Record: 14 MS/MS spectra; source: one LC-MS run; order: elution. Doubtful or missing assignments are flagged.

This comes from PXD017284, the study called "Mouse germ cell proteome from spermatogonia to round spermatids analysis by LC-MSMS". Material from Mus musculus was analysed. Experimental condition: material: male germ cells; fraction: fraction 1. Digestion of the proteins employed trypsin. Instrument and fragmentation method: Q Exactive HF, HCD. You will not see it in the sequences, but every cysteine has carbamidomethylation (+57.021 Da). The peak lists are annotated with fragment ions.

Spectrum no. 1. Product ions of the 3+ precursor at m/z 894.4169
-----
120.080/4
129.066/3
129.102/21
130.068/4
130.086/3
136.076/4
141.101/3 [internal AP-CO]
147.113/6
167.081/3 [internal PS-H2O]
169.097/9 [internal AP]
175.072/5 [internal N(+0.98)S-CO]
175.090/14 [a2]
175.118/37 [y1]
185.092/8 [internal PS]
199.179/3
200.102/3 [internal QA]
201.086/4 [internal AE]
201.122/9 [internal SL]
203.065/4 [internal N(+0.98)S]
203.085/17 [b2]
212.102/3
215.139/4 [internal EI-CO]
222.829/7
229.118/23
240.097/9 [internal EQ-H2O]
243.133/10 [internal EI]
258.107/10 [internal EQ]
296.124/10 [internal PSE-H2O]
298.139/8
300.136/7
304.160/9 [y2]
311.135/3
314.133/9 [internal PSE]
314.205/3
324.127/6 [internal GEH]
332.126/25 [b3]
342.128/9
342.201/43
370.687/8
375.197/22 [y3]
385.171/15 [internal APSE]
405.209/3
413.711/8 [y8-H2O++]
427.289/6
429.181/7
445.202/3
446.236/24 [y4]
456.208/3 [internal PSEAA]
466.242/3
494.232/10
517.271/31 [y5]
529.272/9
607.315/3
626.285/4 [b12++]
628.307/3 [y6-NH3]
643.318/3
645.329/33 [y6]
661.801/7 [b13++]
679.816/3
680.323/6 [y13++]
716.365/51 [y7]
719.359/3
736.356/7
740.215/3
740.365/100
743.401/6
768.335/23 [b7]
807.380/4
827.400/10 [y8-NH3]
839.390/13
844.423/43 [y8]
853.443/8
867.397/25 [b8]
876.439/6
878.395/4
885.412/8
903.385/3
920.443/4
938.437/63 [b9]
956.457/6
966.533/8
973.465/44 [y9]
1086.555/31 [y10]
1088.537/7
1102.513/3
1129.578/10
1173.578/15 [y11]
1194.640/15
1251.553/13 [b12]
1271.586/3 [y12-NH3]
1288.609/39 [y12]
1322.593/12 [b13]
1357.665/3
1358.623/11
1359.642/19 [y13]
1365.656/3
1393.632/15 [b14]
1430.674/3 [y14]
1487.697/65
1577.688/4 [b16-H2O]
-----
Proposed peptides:
* MAEIGEHVAPSEAAN(+0.98)SLEQAQAAAER (99%)
Calculated monoisotopic mass: 2680.2399 Da
Mass error: -4.1 ppm
Species: Mus musculus

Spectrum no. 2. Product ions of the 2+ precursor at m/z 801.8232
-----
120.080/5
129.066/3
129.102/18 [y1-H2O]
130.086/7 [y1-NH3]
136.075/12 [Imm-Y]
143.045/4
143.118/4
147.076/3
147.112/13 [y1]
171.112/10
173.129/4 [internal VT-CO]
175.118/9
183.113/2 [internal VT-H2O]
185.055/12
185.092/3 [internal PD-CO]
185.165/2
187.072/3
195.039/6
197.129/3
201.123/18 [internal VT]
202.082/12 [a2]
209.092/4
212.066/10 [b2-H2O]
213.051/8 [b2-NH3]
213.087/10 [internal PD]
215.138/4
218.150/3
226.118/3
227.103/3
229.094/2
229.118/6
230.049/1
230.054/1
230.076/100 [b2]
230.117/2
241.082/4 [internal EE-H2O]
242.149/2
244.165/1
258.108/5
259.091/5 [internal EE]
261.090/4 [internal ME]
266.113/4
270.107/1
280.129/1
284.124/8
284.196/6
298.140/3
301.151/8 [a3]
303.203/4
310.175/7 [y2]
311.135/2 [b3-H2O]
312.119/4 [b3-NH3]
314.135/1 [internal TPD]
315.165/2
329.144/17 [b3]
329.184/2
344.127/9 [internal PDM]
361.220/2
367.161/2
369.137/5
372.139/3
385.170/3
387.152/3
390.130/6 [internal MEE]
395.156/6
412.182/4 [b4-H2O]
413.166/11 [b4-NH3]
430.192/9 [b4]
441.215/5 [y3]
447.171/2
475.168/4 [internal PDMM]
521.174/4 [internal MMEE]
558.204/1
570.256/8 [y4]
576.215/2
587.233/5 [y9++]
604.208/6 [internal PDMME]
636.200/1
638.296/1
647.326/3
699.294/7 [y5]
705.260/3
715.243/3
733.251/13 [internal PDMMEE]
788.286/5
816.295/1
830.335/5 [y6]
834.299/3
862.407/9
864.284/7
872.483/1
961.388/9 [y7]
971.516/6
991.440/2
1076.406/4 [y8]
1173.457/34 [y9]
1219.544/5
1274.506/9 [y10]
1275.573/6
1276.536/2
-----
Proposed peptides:
* NN(+0.98)VTPDMMEEMYK (75%)
* N(+0.98)NVTPDMMEEMYK (25%)
The fragments leave the site open.
Species: Mus musculus

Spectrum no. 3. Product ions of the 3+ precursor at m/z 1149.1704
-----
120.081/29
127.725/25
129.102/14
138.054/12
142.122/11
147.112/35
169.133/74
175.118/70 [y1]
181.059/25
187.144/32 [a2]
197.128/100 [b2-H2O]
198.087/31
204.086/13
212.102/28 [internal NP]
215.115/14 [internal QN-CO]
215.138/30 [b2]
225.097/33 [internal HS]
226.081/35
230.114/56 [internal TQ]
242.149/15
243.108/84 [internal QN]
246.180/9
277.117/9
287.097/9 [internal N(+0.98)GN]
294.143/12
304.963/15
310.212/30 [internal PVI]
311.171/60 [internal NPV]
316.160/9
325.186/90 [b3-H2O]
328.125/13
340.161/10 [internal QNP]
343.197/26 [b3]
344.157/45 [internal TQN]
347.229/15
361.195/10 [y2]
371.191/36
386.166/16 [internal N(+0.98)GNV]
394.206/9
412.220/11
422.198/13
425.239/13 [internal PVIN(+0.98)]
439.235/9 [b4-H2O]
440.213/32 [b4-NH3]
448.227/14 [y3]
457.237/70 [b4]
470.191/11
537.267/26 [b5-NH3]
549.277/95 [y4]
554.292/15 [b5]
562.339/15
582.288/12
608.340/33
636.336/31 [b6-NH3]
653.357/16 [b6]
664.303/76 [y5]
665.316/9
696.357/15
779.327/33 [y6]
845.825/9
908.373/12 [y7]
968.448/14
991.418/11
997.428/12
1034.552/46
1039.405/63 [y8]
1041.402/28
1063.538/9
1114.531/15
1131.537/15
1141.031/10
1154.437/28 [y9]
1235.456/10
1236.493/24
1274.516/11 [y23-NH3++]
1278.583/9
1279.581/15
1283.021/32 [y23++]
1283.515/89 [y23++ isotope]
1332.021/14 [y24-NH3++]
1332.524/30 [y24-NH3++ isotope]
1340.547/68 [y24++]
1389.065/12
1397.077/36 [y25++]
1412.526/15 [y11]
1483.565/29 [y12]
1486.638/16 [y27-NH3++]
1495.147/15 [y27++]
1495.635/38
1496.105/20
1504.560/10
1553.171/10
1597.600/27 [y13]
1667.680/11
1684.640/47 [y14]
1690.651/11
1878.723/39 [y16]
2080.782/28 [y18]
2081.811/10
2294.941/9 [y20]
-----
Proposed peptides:
* ITQNPVIN(+0.98)GNVTLSDGHSNAEEDMEDDTSWR (80%)
* ITQNPVINGN(+0.98)VTLSDGHSNAEEDMEDDTSWR (20%)
The fragments leave the site open.
Species: Mus musculus

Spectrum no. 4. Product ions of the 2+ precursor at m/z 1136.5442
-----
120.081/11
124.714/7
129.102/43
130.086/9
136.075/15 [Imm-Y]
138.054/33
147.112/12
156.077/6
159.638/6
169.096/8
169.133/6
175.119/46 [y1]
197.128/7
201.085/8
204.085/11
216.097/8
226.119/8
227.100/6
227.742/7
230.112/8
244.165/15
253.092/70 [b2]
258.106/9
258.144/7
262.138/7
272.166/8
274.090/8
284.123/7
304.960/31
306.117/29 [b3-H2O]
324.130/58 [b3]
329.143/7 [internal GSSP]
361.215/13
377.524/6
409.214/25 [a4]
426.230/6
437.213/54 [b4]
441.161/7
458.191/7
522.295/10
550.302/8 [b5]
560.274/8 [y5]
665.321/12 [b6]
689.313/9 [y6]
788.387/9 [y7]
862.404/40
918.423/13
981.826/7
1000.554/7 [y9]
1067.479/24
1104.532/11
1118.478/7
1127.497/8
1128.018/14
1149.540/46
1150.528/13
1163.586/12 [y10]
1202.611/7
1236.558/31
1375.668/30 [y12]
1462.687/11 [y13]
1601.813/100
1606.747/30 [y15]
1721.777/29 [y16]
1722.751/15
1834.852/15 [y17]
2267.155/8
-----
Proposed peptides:
* HDAIIDGSSPDYVLVEAEANR at M+1 (99%)
Calculated monoisotopic mass: 2270.0815 Da
Species: Mus musculus

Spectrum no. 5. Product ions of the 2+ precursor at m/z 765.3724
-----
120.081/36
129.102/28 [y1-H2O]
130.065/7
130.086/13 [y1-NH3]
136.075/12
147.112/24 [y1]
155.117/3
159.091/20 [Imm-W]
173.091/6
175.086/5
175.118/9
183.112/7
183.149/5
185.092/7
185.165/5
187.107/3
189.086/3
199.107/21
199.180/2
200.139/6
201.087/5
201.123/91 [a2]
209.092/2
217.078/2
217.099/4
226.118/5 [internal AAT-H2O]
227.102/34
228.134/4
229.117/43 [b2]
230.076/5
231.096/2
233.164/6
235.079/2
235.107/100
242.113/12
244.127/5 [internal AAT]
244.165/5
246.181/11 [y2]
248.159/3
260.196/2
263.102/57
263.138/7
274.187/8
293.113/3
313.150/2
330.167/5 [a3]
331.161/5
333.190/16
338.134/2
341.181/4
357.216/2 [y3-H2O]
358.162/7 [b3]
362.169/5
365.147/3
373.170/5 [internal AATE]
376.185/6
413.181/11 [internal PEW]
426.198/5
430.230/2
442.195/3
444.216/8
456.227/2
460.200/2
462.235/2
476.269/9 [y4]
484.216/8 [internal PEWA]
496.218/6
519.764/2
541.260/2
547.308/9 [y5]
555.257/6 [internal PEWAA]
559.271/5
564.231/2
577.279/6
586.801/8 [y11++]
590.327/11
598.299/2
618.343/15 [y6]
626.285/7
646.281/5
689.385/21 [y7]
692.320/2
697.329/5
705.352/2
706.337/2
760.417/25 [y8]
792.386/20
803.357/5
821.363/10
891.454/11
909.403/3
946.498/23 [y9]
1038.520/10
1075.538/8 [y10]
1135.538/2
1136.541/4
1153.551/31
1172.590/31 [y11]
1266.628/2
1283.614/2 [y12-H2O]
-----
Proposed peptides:
* N(+0.98)LEPEWAAAATEVK (98%)
Calculated monoisotopic mass: 1528.7409 Da
Mass error: -7.0 ppm
Species: Mus musculus

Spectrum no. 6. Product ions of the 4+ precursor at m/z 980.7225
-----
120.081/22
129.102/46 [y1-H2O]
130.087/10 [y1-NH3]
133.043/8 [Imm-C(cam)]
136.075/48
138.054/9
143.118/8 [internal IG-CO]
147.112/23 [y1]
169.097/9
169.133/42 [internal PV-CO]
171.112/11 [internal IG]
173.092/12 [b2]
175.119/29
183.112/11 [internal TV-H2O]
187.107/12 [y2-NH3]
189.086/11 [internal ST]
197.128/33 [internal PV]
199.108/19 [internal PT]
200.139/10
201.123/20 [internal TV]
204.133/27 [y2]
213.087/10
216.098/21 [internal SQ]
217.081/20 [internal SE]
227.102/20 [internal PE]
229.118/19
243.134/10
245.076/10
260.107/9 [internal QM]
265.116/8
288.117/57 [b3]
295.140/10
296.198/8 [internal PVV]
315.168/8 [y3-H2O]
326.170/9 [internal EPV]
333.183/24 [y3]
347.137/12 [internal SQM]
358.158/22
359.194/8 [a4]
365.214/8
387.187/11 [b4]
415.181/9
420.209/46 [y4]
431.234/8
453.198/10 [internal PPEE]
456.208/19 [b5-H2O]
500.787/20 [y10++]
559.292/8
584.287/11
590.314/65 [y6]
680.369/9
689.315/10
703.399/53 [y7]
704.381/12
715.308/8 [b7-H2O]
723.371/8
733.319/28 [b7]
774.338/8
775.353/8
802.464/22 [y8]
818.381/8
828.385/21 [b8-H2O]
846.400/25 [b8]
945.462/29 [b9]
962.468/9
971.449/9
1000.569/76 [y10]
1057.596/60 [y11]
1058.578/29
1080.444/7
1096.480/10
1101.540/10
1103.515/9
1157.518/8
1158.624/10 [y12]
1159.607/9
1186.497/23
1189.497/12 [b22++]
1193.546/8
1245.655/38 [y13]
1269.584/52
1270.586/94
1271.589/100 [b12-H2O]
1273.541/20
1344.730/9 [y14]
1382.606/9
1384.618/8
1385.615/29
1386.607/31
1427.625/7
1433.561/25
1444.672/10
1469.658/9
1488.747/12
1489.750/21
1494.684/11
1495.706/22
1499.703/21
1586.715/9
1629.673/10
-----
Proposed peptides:
* TADVSQMLVCSPEGEPHSPPEEPVVSTGPTVIGISEGK at M+2 (99%)
Calculated monoisotopic mass: 3916.8710 Da
Species: Mus musculus

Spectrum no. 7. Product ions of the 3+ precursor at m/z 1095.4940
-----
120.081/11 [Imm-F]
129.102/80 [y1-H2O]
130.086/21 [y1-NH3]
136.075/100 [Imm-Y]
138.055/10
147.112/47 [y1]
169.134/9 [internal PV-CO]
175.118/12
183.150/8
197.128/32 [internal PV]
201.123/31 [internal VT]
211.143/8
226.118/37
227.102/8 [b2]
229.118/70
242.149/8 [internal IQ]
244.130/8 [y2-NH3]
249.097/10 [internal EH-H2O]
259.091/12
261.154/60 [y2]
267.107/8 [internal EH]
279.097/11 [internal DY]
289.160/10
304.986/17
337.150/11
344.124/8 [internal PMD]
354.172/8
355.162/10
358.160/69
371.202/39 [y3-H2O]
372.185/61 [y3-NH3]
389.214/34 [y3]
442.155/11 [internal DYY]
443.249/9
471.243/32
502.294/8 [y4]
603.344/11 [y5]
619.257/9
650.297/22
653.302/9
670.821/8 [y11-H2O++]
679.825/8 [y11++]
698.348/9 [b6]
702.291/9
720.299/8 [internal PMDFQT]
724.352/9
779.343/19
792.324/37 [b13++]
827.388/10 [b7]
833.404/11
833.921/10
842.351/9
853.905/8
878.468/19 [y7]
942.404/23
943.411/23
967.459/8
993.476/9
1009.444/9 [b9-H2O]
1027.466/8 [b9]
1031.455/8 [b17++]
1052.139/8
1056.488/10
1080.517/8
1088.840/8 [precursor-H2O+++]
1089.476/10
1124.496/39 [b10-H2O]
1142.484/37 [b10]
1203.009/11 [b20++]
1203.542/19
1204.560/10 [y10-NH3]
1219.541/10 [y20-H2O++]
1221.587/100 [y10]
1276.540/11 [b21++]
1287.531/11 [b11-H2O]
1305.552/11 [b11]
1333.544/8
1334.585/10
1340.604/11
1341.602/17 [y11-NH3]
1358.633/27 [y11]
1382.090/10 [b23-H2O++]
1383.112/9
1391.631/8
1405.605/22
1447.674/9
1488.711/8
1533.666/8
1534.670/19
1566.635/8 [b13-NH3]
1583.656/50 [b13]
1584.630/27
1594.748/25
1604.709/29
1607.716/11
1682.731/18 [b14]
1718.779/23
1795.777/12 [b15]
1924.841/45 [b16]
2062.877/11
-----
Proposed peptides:
* EPVTRDEAEDYYDVIEHPMDFQTIQNK at M+2 (99%)
Calculated monoisotopic mass: 3281.4823 Da
Species: Mus musculus

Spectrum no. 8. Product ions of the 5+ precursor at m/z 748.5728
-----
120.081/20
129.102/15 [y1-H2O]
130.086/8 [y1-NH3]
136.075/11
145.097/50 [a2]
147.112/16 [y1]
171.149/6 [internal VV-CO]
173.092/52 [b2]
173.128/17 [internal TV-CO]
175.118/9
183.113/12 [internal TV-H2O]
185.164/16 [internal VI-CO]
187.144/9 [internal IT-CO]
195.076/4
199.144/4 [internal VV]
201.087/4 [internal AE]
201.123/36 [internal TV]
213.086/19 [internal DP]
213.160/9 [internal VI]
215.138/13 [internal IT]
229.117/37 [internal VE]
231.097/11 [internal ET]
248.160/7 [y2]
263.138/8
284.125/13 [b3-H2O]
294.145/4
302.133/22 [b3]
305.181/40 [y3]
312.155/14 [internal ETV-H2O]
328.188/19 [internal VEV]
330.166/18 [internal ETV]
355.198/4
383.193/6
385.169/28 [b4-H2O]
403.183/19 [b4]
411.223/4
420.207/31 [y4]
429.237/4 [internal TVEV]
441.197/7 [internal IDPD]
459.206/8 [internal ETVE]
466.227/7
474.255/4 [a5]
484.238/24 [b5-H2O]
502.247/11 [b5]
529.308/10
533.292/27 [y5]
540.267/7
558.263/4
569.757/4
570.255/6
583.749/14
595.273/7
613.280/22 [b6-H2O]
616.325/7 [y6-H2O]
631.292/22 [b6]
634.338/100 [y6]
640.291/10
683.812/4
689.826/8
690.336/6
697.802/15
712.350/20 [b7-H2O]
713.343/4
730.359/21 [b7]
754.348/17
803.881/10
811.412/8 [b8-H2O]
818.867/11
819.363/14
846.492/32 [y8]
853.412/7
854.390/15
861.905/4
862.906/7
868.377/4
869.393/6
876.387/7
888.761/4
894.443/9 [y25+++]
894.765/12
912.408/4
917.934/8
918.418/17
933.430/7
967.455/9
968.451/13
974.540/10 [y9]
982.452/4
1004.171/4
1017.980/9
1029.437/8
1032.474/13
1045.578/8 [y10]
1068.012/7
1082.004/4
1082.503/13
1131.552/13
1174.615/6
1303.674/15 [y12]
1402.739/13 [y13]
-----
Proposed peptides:
* TAETVEVVIDPDAHHAEAEAHLVEEAQVITLDGTK at M+1 (99%)
Calculated monoisotopic mass: 3736.8432 Da
Species: Mus musculus

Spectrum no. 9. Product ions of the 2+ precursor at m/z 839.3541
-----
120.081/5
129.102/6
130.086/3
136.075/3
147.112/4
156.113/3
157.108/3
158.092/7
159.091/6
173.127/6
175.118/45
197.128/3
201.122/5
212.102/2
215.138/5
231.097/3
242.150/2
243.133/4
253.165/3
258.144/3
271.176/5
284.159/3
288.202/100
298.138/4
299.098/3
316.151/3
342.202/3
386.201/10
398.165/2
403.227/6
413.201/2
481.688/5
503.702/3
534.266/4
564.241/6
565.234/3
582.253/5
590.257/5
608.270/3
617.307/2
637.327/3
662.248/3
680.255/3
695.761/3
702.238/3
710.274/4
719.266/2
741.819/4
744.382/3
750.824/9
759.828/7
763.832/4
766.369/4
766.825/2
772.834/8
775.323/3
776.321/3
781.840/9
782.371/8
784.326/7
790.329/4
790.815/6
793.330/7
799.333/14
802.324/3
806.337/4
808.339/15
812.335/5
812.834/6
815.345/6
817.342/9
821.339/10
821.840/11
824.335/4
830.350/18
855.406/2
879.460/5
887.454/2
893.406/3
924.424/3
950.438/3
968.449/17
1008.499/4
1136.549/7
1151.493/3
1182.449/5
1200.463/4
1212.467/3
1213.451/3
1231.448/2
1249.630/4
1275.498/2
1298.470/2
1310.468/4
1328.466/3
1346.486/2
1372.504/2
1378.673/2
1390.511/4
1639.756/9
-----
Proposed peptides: no confident match

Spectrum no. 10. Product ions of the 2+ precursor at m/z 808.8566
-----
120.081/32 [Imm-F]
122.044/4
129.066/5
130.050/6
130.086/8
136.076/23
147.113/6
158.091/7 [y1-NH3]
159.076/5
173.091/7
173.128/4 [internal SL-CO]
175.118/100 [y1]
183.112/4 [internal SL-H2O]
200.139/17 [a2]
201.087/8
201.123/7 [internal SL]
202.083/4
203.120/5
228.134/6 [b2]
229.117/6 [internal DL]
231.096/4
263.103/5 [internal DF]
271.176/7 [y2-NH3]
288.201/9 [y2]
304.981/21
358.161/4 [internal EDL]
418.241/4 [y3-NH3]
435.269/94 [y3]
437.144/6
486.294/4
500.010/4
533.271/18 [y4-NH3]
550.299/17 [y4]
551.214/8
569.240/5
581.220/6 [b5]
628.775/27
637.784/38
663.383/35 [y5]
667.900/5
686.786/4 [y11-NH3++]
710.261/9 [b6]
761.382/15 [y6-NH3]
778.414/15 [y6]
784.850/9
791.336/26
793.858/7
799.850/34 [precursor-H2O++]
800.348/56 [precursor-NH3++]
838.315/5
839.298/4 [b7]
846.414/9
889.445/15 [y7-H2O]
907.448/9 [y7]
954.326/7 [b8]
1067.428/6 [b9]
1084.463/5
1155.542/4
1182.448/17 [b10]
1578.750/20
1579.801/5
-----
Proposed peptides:
* NLDSLEEDLDFLR and a calcium ion in place of two protons (+37.947 Da), position not fixed by the fragments (90%)
Species: Mus musculus

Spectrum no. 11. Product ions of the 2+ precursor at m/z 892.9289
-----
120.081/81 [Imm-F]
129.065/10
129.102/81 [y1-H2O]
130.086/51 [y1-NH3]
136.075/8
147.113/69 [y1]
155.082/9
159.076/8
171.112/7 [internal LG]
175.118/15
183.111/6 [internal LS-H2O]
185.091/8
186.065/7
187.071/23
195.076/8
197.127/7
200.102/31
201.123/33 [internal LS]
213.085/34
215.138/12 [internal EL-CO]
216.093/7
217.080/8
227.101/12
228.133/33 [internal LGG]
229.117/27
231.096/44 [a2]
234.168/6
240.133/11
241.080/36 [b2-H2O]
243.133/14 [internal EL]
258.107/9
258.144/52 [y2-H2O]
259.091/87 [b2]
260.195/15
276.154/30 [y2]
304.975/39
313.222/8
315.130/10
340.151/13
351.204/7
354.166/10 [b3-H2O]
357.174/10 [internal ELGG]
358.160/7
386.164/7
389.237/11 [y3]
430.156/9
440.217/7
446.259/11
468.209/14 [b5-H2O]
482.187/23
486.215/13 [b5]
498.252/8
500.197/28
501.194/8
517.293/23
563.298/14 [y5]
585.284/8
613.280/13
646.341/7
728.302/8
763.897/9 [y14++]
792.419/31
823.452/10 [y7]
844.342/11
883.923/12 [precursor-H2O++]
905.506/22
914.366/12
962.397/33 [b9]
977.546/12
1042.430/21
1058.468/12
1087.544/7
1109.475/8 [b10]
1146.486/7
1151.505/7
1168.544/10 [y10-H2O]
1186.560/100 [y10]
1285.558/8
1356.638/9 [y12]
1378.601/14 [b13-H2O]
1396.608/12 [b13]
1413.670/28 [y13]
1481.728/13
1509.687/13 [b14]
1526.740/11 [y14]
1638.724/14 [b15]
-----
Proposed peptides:
* EELGGLPEDFLSSLEK with a sodium ion in place of a proton (+21.982 Da) (unlocalised) (90%)
Species: Mus musculus

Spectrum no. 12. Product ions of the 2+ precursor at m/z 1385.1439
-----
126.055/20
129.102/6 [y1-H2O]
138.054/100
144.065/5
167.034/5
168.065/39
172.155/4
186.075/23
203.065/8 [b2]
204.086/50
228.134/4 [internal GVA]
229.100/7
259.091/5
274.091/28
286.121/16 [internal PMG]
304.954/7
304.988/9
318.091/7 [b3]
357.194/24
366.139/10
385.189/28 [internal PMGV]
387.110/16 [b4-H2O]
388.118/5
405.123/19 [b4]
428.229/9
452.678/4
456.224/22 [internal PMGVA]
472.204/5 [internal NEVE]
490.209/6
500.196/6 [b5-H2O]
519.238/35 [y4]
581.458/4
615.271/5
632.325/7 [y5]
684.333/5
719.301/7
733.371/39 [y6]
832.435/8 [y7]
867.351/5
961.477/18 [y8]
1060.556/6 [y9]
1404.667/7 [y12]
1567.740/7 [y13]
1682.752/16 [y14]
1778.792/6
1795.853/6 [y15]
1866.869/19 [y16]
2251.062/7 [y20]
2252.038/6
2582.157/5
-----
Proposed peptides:
* SDDSLPMGVAIDYTNEVEVTINEEK at M+1 (99%)
Calculated monoisotopic mass: 2767.2746 Da
Species: Mus musculus

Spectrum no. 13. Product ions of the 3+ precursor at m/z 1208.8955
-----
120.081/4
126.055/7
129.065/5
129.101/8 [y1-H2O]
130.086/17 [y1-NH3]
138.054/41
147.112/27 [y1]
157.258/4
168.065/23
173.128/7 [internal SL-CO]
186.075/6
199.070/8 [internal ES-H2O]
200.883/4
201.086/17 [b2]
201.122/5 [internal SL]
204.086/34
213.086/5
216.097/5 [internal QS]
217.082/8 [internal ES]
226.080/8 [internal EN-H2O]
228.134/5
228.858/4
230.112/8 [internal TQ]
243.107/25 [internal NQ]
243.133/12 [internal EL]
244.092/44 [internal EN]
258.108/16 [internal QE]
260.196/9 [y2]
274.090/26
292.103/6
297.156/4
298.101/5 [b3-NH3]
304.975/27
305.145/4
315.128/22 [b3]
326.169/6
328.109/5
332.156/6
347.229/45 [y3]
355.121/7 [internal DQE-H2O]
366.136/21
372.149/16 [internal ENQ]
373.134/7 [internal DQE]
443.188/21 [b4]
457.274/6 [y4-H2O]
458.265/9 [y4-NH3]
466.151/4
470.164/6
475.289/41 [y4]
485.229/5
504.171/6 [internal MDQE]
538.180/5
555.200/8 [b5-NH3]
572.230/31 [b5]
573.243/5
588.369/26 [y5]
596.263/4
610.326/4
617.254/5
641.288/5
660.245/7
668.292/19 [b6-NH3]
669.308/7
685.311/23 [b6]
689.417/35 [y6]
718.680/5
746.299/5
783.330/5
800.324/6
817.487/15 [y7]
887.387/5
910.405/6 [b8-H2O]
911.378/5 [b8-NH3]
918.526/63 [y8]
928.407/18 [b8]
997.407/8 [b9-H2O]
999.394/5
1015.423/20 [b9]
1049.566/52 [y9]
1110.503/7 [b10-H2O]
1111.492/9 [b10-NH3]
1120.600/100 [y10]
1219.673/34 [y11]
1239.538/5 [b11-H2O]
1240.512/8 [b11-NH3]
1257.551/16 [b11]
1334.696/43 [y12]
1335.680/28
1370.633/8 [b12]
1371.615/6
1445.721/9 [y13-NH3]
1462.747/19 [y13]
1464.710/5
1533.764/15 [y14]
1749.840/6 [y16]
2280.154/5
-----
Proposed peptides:
* AENQELDQSLELMDQESEAQDVAMTQTLQSLK at M+2 (98%)
Calculated monoisotopic mass: 3621.6662 Da
Species: Mus musculus

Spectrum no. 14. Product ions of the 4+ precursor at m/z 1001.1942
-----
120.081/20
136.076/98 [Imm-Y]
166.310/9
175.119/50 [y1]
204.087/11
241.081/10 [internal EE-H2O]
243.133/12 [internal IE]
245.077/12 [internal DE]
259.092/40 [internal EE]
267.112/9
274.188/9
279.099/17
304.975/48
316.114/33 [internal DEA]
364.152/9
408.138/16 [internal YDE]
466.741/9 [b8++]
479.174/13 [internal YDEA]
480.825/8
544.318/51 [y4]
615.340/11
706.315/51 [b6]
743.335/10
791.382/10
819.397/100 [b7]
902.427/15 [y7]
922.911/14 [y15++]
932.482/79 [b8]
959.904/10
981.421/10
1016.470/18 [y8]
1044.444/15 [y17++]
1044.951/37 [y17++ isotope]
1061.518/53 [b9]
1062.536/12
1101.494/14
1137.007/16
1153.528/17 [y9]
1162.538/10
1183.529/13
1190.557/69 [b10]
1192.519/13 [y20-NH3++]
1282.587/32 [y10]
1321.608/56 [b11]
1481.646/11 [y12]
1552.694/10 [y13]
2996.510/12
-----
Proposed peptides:
* DRAEAYLIEEMYDEAIQDYEAAQEHNENDQQIR at M+2 (90%)
* DRAEAYLIEEMYDEAIQ(+0.98)DYEAAQEHNENDQQIR at M+1 (5%)
Either deamidation, or the instrument picked a heavier isotope.
Calculated monoisotopic mass: 3998.7501 Da
Species: Mus musculus